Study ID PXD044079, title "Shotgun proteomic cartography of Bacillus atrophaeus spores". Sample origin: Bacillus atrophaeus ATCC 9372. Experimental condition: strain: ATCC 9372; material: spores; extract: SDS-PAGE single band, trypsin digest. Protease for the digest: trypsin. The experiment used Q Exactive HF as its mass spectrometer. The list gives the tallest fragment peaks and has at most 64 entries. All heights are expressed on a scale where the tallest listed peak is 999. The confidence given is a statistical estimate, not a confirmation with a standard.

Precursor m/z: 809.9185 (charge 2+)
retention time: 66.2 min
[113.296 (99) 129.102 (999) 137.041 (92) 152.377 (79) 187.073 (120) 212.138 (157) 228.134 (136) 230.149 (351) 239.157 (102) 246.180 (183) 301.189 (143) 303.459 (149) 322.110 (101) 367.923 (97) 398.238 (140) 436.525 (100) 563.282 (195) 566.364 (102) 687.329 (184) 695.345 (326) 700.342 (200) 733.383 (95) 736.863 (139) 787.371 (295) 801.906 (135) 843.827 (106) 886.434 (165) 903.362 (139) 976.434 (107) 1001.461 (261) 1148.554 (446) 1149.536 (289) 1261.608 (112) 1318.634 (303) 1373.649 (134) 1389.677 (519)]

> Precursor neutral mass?
1617.822 Da, where the mass equals 2 times (m/z − 1.00728).

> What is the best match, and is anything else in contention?
TKAGLFDVSHMGEVK [confident, 99%]

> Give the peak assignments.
[(129.102, "y1-H2O"), (187.073, "internal GE"), (212.138, "b2-H2O"), (230.149, "b2"), (246.180, "y2"), (301.189, "b3"), (563.282, "y5"), (687.329, "b13++"), (695.345, "y13++"), (700.342, "y6"), (733.383, "b7"), (736.863, "b14++"), (787.371, "y7"), (886.434, "y8"), (1001.461, "y9"), (1148.554, "y10"), (1261.608, "y11"), (1318.634, "y12"), (1373.649, "b13"), (1389.677, "y13")]

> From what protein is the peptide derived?
Aminomethyltransferase (gcvT, A0ABN3ZFM5), residues 42 to 56.

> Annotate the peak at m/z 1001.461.
m/z 1001.461 = y9; the last 9 residues (DVSHMGEVK), charge 1+.